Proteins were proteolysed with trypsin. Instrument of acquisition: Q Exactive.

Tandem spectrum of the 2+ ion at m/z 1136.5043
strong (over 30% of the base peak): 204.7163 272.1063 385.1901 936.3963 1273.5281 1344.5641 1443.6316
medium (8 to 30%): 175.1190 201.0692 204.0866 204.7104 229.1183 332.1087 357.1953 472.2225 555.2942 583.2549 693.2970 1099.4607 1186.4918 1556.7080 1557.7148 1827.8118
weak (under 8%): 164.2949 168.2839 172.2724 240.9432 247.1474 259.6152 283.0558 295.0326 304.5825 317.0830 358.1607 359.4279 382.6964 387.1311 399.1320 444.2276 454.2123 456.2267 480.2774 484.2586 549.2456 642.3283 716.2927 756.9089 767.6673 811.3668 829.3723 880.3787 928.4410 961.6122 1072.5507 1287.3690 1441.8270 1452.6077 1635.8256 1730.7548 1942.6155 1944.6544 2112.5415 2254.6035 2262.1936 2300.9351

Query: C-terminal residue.
Arginine, R.

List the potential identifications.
{"LDESPCALVASSYGWSGNMER": 0.99}

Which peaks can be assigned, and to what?
y1 (175.1190), int(PC) (201.0692), b2 (229.1183), int(PCA) (272.1063), int(DES) (332.1087), b3 (358.1607), int(PCAL) (385.1901), int(PCALV) (484.2586), y4 (549.2456), int(PCALVA) (555.2942), y6 (693.2970), b7 (716.2927), b8-H2O (811.3668), b8 (829.3723), b9 (928.4410), y8 (936.3963), y9 (1099.4607), y10 (1186.4918), y11 (1273.5281), y12 (1344.5641), y13 (1443.6316), y14 (1556.7080), y16 (1730.7548), y17 (1827.8118)

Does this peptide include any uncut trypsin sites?
No site was missed.